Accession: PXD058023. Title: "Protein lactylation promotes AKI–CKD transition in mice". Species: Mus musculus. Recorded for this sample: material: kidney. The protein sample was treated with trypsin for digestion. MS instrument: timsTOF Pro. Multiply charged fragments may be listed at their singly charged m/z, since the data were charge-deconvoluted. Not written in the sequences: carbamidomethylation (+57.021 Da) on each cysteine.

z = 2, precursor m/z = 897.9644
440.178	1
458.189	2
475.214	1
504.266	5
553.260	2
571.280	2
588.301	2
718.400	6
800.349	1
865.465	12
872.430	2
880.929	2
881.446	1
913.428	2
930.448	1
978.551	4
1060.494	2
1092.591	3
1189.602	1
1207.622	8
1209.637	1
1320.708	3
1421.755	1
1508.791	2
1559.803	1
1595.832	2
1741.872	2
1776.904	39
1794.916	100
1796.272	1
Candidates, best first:
1. QASSTLDNLFK(+86.04)ELDK - 0.90
PTMs: hydroxyisobutyrylation on K11
Calculated mass: 1793.9047 Da
Error: +5.3 ppm
Bond coverage: 10 of 14
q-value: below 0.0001
Protein match: Protein S100 (S100g, Q91XG5)
Position in protein: 46-60
Organism: Mus musculus
Observed mass: 1793.914 Da
Stretches of unproven order: Q1-A2, E12-K15
Peaks accounted for: y(4) at 504.266, y(5) at 718.400, y(6) at 865.465, y(7) at 978.551, y(8) at 1092.591, y(9) at 1207.622, y(10) at 1320.708, y(11) at 1421.755, y(12) at 1508.791, y(13) at 1595.832, b(5) at 475.214, b(6) at 588.301, b(9) at 930.448, y(9)-H2O at 1189.602, b(5)-NH3 at 458.189, b(6)-NH3 at 571.280, b(8)-NH3 at 800.349, b(9)-NH3 at 913.428, b(10)-NH3 at 1060.494, p at 1794.916